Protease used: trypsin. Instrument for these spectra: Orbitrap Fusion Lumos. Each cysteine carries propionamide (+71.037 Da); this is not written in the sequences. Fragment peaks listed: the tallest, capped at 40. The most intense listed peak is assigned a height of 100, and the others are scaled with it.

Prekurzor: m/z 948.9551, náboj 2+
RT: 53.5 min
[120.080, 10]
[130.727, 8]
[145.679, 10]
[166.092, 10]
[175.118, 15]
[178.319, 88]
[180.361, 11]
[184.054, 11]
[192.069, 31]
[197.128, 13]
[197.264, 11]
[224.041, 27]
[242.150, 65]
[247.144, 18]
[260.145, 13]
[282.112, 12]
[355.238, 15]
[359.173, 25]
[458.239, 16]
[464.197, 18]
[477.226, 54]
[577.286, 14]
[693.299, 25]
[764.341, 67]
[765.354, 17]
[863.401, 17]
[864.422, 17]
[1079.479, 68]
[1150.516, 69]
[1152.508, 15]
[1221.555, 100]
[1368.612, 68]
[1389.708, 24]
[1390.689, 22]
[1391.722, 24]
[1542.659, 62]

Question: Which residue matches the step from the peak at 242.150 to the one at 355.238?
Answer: The spacing of 113.088 matches leucine or isoleucine (L/I), whose residue mass is 113.084.

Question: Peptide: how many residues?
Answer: Residue count: 17.

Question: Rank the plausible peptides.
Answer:
- AAVLCFAAESVATDCQR, probability 99%

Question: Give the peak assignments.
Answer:
175.12  y1
477.23  y3
693.30  y5
764.34  y6
863.40  y7
1079.48  y9
1150.52  y10
1221.56  y11
1368.61  y12
1542.66  y13
242.15  b3
355.24  b4
464.20  internal CFAA
120.08  imm. F

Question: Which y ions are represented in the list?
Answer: y1, y3, y5, y6, y7, y9, y10, y11, y12 and y13.